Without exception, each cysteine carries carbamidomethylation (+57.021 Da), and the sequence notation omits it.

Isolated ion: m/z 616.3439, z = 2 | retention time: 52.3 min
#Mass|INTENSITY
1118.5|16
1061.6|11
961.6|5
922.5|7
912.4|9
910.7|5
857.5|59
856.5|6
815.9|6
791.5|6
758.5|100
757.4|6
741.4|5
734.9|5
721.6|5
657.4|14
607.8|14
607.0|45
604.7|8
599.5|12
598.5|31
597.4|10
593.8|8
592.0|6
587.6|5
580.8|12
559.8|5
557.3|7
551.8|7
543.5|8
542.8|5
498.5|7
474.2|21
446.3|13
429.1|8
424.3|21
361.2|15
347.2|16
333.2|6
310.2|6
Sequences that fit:
1. IGGFVTNLNYK(+6) 99%
Chemical formula: C51[13C]6H88N14O16
Theoretical neutral mass: 1230.6704 Da
Precursor mass error: +2.3 ppm
Explained intensity: 57%
Backbone bonds with an ion: 6 of 10
Source protein: Probable intramembrane protease YKL100C (YKL100C, P34248)
Position in protein: 247-257
Organism: Saccharomyces cerevisiae
Residues whose order the peaks leave open: G3-F4, L8-K11
Peak annotations: 347.2 a4, 446.3 a5, 474.2 b5, 543.5 y4, 557.3 b6-H2O, 559.8 y10 2+, 607.0 precursor-H2O 2+, 657.4 y5, 741.4 y6-NH3, 758.5 y6, 857.5 y7, 1061.6 y9, 1118.5 y10

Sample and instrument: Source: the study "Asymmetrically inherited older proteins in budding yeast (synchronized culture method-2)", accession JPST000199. Sample species: Saccharomyces cerevisiae. Recorded for this sample: run type: fraction series; material: mother cells; time: one synchronized cell cycle from virgin G1 cells; fraction: 22. Cleaved with trypsin. Acquisition instrument: LTQ Orbitrap. Expect fragment mass errors of up to 0.5 m/z.